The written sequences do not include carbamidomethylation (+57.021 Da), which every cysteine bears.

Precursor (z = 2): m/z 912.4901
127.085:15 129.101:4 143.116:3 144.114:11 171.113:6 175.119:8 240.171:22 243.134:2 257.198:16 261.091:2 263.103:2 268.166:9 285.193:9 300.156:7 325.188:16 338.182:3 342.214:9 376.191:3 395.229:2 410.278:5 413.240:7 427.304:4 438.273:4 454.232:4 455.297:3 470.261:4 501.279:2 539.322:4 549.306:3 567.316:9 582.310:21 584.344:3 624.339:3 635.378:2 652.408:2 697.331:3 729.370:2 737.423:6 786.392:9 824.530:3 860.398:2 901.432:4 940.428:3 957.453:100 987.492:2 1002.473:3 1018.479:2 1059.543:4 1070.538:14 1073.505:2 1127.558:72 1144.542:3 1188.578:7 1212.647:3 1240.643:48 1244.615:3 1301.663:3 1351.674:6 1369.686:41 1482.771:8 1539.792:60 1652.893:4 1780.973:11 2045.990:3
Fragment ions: 143.12 [internal IG-CO]; 144.11 [a1]; 171.11 [internal IG]; 175.12 [y1]; 243.13 [internal LE]; 257.20 [a2]; 268.17 [b2-NH3]; 285.19 [b2]; 300.16 [internal GLE]; 325.19 [b3-NH3]; 338.18 [y2]; 342.21 [b3]; 413.24 [internal IGLE]; 427.30 [a4]; 438.27 [b4-NH3]; 455.30 [b4]; 567.32 [b5-NH3]; 582.31 [y4]; 584.34 [b5]; 697.33 [y5]; 737.42 [b7-NH3]; 860.40 [y6]; 940.43 [y7-NH3]; 957.45 [y7]; 1070.54 [y8]; 1127.56 [y9]; 1240.64 [y10]; 1351.67 [y11-H2O]; 1369.69 [y11]; 1482.77 [y12]; 1539.79 [y13]
Call: K[+43.0058]IGLELGLPYDMLYR
Reliability: high
Mods: carbamylation on K1
Molecular formula: C84H134N20O23S
Residues the ladder does not order: K1-I2, M12-L13

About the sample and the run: The sample derives from Enterobacter cloacae. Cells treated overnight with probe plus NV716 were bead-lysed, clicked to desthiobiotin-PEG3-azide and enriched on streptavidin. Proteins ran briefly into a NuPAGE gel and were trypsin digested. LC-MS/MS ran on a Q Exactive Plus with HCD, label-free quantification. The sample: strain: ATCC 23355; material: cell lysate; extract: streptavidin enrichment of click-labelled proteins. Protease for the digest: trypsin. The instrument used was Q Exactive Plus. Processing: isotope clusters collapsed and converted to charge 1; other peaks left as measured.